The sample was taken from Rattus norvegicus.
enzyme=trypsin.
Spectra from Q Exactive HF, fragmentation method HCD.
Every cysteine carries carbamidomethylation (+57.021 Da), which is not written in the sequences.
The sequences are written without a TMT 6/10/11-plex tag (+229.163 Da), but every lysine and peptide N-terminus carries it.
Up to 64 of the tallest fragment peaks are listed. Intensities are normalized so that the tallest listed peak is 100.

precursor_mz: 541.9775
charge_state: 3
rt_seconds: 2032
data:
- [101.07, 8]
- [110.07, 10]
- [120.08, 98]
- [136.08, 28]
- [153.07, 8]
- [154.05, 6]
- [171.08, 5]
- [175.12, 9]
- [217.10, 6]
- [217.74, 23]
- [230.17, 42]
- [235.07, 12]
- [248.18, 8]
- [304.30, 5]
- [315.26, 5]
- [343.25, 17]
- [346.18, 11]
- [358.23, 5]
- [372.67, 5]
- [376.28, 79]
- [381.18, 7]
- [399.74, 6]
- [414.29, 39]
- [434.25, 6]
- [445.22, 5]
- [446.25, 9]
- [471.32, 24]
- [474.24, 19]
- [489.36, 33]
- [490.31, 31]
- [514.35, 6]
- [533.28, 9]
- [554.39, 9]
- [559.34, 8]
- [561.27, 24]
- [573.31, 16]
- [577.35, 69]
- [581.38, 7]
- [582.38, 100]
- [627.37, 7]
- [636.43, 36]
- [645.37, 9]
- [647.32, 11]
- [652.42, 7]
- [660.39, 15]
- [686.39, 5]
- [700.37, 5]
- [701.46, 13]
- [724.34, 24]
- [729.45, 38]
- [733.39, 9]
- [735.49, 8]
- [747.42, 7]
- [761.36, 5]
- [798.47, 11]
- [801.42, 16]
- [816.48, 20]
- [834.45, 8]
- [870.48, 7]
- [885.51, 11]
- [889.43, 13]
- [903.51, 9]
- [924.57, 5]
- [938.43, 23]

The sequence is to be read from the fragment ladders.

The neutral mass of the precursor (m/z 541.9775, 3+) is 1622.911 Da.

y ladder, starting at 19.018 for water plus a proton, read from the C-terminus:
y1 376.28: +357.26 = K(+229.16)
y2 489.36: +113.08 = L/I
y3 636.43: +147.07 = F
y4 735.49: +99.06 = V
From the final y ion to the full peptide (MH+): 888.43 = unidentified residues

Take a proton (1.007) as the start and read the b series from the N-terminus:
b2 446.25: +445.24 = a gap that fits D + T, or E + S, after taking off the terminal +229.16 (order open)
b3 533.28: +87.03 = S
b4 647.32: +114.04 = N
b5 761.36: +114.04 = N
b6 889.43: +128.07 = Q

These steps get as far as <gap 445.24>SNNQVFLK, leaving the gaps open. L is written for L/I.

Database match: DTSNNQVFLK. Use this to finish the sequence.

(+229.16)-DT weighs 445.238, for the gap of 445.24.
Peptide mass: 1622.903 Da (calculated).

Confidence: 99%
Identified fragments: y_1 +K = 376.28 | y_2 +L = 489.36 | y_3 +F = 636.43 | y_4 +V = 735.49 | b_2 +DT = 446.25 | b_3 +S = 533.28 | b_4 +N = 647.32 | b_5 +N = 761.36 | b_6 +Q = 889.43 | imm(Q) = 101.07 | imm(F) = 120.08 | intact tag = 230.17